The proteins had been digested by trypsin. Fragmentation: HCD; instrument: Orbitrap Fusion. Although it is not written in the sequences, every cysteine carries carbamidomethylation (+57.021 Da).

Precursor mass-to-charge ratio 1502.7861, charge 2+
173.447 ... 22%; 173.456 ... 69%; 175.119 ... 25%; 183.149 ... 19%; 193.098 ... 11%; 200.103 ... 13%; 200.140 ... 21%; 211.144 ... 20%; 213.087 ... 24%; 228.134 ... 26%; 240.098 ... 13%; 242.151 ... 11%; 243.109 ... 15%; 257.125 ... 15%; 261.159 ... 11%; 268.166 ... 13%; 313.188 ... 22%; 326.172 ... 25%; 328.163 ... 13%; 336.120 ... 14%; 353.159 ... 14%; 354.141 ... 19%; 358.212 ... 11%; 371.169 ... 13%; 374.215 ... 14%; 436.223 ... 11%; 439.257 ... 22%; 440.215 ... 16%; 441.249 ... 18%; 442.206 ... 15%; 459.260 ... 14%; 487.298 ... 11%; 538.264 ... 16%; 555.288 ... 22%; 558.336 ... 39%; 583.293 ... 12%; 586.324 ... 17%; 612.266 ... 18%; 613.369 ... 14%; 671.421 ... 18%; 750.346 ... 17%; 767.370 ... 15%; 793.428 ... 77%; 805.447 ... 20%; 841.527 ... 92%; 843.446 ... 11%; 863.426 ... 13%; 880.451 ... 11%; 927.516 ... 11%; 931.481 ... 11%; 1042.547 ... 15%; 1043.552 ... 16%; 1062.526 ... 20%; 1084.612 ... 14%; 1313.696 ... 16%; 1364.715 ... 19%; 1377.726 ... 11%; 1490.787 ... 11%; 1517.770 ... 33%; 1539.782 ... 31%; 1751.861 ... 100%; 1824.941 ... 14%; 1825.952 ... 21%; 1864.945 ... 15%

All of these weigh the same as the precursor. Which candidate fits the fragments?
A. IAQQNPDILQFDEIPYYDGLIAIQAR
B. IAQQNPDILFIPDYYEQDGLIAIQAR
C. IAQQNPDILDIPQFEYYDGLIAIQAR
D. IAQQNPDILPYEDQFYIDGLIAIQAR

Candidate B: IAQQNPDILFIPDYYEQDGLIAIQAR. The matched b and y ions number 11 for A, 15 for B, 11 for C and 12 for D.

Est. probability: 0.90
Labelled peaks: y15 (1751.86); y8 (841.53); y5 (558.34); y13 (1539.78); internal-PDI (326.17); y1 (175.12); internal-PDIL (439.26); b5 (555.29); b3 (313.19); b4 (441.25); y6 (671.42); b7-NH3 (750.35); internal-PDILF (586.32); internal-NPDI (440.22); b5-NH3 (538.26); internal-AQQN (442.21); b7 (767.37); y16 (1864.95); y3 (374.22); y10 (1084.61); internal-QQN (371.17); b8-NH3 (863.43); internal-AQQ (328.16); y4 (487.30); b8 (880.45); internal-FIP (358.21)